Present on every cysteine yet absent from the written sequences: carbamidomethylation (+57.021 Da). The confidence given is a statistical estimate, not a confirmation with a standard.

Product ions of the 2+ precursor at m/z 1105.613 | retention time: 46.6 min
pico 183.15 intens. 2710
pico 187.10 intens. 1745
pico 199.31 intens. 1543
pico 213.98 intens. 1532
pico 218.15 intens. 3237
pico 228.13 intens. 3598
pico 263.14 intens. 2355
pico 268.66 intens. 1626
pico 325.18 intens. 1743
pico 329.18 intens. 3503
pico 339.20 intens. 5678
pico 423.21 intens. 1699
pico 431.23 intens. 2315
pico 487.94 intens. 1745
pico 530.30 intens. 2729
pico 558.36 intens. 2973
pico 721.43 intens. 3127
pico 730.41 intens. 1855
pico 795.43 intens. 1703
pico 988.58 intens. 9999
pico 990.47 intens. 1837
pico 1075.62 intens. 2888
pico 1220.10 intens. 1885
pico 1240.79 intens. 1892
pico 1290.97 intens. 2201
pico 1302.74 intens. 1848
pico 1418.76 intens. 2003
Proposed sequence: GGLNPLQLDNLSPGIYVIQAK - high, 90%
Mods: none
Explained intensity: 64%
Backbone bonds with an ion: 7 of 20
From protein: Secretion system C-terminal sorting domain-containing protein (Fjoh_1269, A5FKG0)
Neutral mass: 2209.211 Da
Ions assigned: 218.15: y(2) +AK, 558.36: y(5) +VIQ, 721.43: y(6) +Y, 988.58: y(9) +PGI, 1075.62: y(10) +S, 1302.74: y(12) +NL, 228.13: b(3) +GGL, 329.18: y(3)-NH3, 263.14: int. YV, 325.18: int. LNP, 339.20: int. PLQ, 431.23: int. PGIY, 530.30: int. PGIYV

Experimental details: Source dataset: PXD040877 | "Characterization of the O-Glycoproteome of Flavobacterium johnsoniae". Sampled organism(s): Flavobacterium johnsoniae UW101. Digest: trypsin. Note that the instrument was Orbitrap Fusion Lumos.